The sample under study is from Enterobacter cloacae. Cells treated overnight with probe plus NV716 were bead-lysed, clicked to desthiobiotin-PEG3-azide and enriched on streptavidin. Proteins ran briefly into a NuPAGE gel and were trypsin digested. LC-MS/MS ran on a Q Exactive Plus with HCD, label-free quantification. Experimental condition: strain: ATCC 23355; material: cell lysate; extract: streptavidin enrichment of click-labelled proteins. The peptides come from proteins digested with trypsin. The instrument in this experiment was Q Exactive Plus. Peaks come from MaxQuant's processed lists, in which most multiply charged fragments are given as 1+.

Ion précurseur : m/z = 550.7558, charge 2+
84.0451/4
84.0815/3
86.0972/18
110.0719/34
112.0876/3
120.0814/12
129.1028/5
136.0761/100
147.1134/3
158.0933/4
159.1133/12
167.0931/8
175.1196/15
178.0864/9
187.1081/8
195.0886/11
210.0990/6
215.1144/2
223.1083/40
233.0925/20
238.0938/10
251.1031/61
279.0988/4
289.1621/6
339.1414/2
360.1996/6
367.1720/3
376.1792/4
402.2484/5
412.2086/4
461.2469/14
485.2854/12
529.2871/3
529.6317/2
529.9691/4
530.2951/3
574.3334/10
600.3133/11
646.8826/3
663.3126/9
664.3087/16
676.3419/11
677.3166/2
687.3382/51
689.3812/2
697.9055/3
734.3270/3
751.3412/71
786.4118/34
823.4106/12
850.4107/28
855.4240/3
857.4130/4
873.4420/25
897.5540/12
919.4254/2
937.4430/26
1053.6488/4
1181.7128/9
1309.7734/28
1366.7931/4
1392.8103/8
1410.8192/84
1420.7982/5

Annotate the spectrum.
175.1196 -> y1 +R, 289.1621 -> y2 +N, 402.2484 -> y3 +I, 664.3087 -> y5 +DM[+15.9949], 751.3412 -> y6 +S, 850.4107 -> y7 +V, 937.4430 -> y8 +S, 251.1031 -> b2 +YS, 158.0933 -> y1-NH3, 485.2854 -> y4-CH4SO, 600.3133 -> y5-CH4SO, 367.1720 -> y6-H2O^2, 786.4118 -> y7-CH4SO, 873.4420 -> y8-CH4SO, 919.4254 -> y8-H2O, 233.0925 -> b2-H2O, 223.1083 -> a2, 159.1133 -> int. SV-CO, 187.1081 -> int. SV, 86.0972 -> imm. L/I, 112.0876 -> imm. R-NH3, 136.0761 -> imm. Y

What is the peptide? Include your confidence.
YSVSDM[+15.9949]INR (high, 99%)

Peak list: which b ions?
b2.

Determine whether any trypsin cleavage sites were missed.
No.